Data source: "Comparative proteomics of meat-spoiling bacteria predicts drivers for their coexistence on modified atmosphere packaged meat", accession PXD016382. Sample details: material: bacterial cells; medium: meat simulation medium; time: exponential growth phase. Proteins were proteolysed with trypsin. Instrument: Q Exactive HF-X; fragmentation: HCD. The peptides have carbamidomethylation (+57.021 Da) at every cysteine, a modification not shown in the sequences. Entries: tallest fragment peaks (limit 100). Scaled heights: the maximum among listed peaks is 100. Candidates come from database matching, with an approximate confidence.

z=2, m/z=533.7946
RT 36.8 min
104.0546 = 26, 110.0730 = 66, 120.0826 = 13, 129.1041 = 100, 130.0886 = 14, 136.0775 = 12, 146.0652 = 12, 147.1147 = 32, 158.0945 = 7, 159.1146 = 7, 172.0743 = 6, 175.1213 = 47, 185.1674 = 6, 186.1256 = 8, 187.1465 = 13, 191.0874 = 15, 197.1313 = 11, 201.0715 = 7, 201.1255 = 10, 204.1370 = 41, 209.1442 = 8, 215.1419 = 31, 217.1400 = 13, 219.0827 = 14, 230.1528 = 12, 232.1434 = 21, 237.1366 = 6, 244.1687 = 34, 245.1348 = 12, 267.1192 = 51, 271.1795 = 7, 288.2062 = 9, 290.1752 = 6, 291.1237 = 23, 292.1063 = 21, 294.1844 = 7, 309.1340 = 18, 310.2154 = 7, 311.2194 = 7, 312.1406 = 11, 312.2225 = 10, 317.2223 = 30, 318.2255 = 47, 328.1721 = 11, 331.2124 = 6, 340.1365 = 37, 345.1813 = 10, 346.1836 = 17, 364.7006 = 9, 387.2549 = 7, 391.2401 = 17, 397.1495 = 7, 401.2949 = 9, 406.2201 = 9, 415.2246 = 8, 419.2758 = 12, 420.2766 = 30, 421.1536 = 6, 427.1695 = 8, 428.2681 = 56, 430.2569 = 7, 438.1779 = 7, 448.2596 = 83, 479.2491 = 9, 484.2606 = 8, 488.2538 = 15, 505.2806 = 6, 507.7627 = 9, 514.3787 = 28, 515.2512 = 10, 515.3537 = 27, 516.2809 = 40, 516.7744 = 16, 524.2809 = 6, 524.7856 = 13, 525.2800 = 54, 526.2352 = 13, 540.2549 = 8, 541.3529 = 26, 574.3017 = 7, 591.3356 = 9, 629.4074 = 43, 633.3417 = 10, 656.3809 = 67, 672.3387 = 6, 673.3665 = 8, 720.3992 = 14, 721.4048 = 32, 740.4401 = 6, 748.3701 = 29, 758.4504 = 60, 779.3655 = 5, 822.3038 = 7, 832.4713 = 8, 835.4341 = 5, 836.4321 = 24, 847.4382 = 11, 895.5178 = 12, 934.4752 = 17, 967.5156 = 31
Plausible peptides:
1) GNHEDLLLR (0.99)
Molecular formula: C45H75N15O15
Calculated monoisotopic mass: 1065.5567 Da
Mass error: +16.8 ppm
Matched intensity: 28%
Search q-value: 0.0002
Neutral mass: 1065.575 Da
Residues the ladder does not order: none
Interpreted peaks: 110.07 = immonium H; 158.09 = y1-NH3; 172.07 = b2; 175.12 = y1; 271.18 = y2-NH3; 288.21 = y2; 291.12 = b3-H2O; 292.11 = b3-NH3; 309.13 = b3; 401.29 = y3; 421.15 = b4-NH3; 438.18 = b4; 448.26 = y7 2+; 505.28 = y8 2+; 514.38 = y4; 524.79 = p-H2O 2+; 525.28 = p-NH3 2+; 629.41 = y5; 740.44 = y6-H2O; 758.45 = y6; 895.52 = y7